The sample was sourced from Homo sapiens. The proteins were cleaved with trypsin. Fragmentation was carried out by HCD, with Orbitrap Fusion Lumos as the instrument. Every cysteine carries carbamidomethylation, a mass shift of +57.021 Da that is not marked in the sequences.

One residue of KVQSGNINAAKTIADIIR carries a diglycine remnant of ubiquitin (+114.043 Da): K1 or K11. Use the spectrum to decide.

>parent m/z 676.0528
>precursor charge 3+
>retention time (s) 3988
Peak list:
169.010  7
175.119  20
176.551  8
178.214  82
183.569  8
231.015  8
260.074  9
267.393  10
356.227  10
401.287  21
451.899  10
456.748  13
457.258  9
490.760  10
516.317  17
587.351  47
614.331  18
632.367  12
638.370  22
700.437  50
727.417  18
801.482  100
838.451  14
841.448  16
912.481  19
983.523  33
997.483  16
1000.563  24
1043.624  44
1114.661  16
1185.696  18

Modification at K11 explains b9 at 912.481, b10 at 983.523 and y8 at 1043.624; modification at K1 does not. The site is K11: KVQSGNINAAK[+114.0429]TIADIIR.

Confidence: secure, 99%
Marked peaks:
| m/z | ion |
|---|---|
| 175.119 | y1 |
| 356.227 | b3 |
| 401.287 | y3 |
| 456.748 | b9++ |
| 516.317 | y4 |
| 587.351 | y5 |
| 614.331 | b6 |
| 700.437 | y6 |
| 727.417 | b7 |
| 801.482 | y7 |
| 841.448 | b8 |
| 912.481 | b9 |
| 983.523 | b10 |
| 1043.624 | y8 |
| 1114.661 | y9 |
| 1185.696 | y10 |